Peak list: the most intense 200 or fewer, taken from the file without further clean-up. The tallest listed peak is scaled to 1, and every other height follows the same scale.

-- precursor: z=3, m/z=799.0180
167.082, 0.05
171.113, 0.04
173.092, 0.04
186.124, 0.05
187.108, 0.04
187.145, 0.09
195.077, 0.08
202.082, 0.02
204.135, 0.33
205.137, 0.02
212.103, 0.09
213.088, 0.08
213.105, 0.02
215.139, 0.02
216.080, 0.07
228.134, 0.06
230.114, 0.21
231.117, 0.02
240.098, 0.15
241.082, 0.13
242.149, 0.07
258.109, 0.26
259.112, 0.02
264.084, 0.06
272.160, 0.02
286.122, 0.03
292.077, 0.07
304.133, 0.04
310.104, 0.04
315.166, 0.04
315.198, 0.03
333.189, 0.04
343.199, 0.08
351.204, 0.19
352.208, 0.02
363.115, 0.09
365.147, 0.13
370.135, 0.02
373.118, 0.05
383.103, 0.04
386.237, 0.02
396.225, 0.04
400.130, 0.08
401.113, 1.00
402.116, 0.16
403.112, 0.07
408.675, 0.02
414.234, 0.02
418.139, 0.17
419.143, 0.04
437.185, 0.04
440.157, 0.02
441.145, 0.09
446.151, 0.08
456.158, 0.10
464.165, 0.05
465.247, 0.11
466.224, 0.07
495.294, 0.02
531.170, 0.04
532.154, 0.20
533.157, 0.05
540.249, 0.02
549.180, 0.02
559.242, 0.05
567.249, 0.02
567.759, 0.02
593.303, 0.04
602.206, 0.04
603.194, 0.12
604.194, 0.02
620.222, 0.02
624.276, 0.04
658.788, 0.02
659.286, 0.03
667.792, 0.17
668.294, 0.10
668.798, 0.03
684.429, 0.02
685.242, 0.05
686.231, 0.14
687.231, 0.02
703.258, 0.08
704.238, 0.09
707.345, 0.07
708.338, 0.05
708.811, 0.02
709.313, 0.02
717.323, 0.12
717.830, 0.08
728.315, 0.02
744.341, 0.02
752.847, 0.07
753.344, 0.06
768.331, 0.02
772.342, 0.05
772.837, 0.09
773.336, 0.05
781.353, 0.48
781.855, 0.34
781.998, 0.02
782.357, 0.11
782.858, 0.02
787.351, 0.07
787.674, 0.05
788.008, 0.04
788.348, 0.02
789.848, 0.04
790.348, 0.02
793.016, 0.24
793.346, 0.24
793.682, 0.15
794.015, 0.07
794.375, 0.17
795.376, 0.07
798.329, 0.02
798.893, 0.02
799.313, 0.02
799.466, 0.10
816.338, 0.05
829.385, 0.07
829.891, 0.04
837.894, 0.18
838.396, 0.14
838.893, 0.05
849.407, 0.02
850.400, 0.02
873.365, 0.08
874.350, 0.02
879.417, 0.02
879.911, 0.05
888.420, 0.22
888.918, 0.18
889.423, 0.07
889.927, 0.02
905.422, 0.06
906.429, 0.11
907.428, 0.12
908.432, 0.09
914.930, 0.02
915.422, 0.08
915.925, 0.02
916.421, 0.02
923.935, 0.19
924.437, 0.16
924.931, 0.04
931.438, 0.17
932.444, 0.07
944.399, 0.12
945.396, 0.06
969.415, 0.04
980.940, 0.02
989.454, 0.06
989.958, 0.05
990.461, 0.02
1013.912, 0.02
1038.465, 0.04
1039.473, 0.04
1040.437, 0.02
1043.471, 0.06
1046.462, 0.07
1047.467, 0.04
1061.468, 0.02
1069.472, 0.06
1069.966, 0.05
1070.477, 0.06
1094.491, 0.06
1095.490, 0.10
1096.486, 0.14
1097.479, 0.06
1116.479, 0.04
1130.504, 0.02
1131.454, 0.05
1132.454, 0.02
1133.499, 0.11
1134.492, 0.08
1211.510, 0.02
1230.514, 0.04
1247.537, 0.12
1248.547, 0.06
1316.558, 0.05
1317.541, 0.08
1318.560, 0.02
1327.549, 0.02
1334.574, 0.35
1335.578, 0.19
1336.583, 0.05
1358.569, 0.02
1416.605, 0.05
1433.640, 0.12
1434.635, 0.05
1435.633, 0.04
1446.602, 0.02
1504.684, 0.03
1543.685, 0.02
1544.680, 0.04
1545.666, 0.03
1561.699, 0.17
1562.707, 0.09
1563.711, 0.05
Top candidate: QEC(cam)MATIGAVSNSDHSNQNFGK
Chance of being right: 99%
Modifications: carbamidomethylation on C3
Elemental formula: C96H151N31O37S2
Calculated monoisotopic mass: 2394.0329 Da
Precursor error: -0.3 ppm
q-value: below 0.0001
Species: Paracoccus denitrificans
Fragment assignments: internal-IG at 171.113, internal-AT at 173.092, y2-H2O at 186.124, y2-NH3 at 187.108, internal-TI-CO at 187.145, internal-SN at 202.082, y2 at 204.135, y2 iso1 at 205.137, internal-TI at 215.139, internal-GAV at 228.134, a2 at 230.114, a2 iso1 at 231.117, b2-H2O at 240.098, b2-NH3 at 241.082, internal-IGA at 242.149, b2 at 258.109, b2 iso1 at 259.112, internal-C(cam)M-CO at 264.084, internal-TIG at 272.160, internal-MAT-H2O at 286.122, internal-C(cam)M at 292.077, internal-MAT at 304.133, internal-GAVS at 315.166, internal-ATIG at 343.199, y3 at 351.204, y3 iso1 at 352.208, internal-C(cam)MA at 363.115, b3-H2O at 400.130, b3-NH3 at 401.113, b3-NH3 iso1 at 402.116, b3 at 418.139, b3 iso1 at 419.143, internal-C(cam)MAT at 464.165, y4 at 465.247, y8++ at 466.224, b4-H2O at 531.170, b4-NH3 at 532.154, b4-NH3 iso1 at 533.157, b4 at 549.180, y10++ at 567.249, y5 at 593.303, b5-H2O at 602.206, b5-NH3 at 603.194, b5-NH3 iso1 at 604.194, b5 at 620.222, y11++ at 624.276, y12-H2O++ at 658.788, y12-H2O++ iso1 at 659.286, y12++ at 667.792, y12++ iso1 at 668.294, y12++ iso2 at 668.798, b6-H2O at 703.258, b6-NH3 at 704.238, y6 at 707.345, y13-NH3++ at 708.811, y13-NH3++ iso1 at 709.313, y13++ at 717.323, y13++ iso1 at 717.830, y14++ at 752.847, y14++ iso1 at 753.344, y15-H2O++ at 772.342, y15-NH3++ at 772.837, y15-NH3++ iso1 at 773.336, y15++ at 781.353, y15++ iso1 at 781.855, y15++ iso2 at 782.357, y15++ iso3 at 782.858, p-H2O+++ at 793.016, p-H2O+++ iso1 at 793.346, p-H2O+++ iso2 at 793.682, p-H2O+++ iso3 at 794.015, y7 at 794.375, y7 iso1 at 795.376, b7-H2O at 816.338, y16-NH3++ at 829.385, y16-NH3++ iso1 at 829.891, y16++ at 837.894, y16++ iso1 at 838.396, y16++ iso2 at 838.893, b8-H2O at 873.365, b8-NH3 at 874.350, y17-H2O++ at 879.417, y17-NH3++ at 879.911, y17++ at 888.420, y17++ iso1 at 888.918, y17++ iso2 at 889.423, y17++ iso3 at 889.927, y18-H2O++ at 914.930, y18-NH3++ at 915.422, y18-NH3++ iso1 at 915.925, y18-NH3++ iso2 at 916.421, y18++ at 923.935, y18++ iso1 at 924.437, y18++ iso2 at 924.931, y8 at 931.438, y8 iso1 at 932.444, b9-H2O at 944.399, b9-H2O iso1 at 945.396, y19-NH3++ at 980.940, y19++ at 989.454, y19++ iso1 at 989.958, y19++ iso2 at 990.461, b19-H2O++ at 1013.912, b10-H2O at 1043.471, y9 at 1046.462, y9 iso1 at 1047.467, b10 at 1061.468, y20++ at 1069.472, y20++ iso1 at 1069.966, y20++ iso2 at 1070.477, y10-NH3 at 1116.479, b11-H2O at 1130.504, y10 at 1133.499, y10 iso1 at 1134.492, y11-NH3 at 1230.514, y11 at 1247.537, y11 iso1 at 1248.547, y12-H2O at 1316.558, y12-NH3 at 1317.541, y12 at 1334.574, y12 iso1 at 1335.578, y12 iso2 at 1336.583, y13-NH3 at 1416.605, y13 at 1433.640, y13 iso1 at 1434.635, y13 iso2 at 1435.633, b14-H2O at 1446.602, y14 at 1504.684, y15-H2O at 1543.685, y15-NH3 at 1544.680, y15 at 1561.699, y15 iso1 at 1562.707, y15 iso2 at 1563.711

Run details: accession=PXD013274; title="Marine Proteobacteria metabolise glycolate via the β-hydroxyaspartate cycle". Organism: Paracoccus denitrificans PD1222. Recorded for this sample: strain: PD1222; material: cells; time: mid-exponential phase; extract: SDS lysate, tryptic peptides (SP3). Peptides were produced with trypsin as the protease. The mass spectrometer was Q Exactive.